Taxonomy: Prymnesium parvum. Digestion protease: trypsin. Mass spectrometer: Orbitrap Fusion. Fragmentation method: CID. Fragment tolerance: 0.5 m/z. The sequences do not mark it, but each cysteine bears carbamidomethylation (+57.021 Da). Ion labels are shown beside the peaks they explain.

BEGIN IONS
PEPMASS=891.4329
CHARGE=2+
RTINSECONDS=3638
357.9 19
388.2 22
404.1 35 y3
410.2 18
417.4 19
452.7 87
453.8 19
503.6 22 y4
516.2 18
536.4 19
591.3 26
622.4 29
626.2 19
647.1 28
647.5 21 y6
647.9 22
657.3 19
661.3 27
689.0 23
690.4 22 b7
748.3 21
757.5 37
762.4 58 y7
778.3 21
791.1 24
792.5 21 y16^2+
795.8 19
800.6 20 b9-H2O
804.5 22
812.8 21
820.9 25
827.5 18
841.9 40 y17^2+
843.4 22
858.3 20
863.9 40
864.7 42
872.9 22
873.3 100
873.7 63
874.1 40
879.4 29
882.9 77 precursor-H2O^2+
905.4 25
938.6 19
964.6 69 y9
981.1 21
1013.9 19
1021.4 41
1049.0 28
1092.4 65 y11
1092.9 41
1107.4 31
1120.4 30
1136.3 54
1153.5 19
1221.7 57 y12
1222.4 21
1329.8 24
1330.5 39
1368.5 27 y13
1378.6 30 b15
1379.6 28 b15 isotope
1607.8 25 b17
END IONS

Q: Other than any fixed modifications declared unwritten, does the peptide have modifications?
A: Nope.

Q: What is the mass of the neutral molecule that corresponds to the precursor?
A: Subtract 1.00728 from the m/z and multiply the result by 2: 1780.851 Da.

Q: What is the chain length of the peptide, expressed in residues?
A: The peptide is 18 residues long.

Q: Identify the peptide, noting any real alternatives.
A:
#1 VVGSAFEGATTDGSVTQR [99%]

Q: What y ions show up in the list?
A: y3, y4, y6, y7, y9, y11, y12, y13, y16 and y17.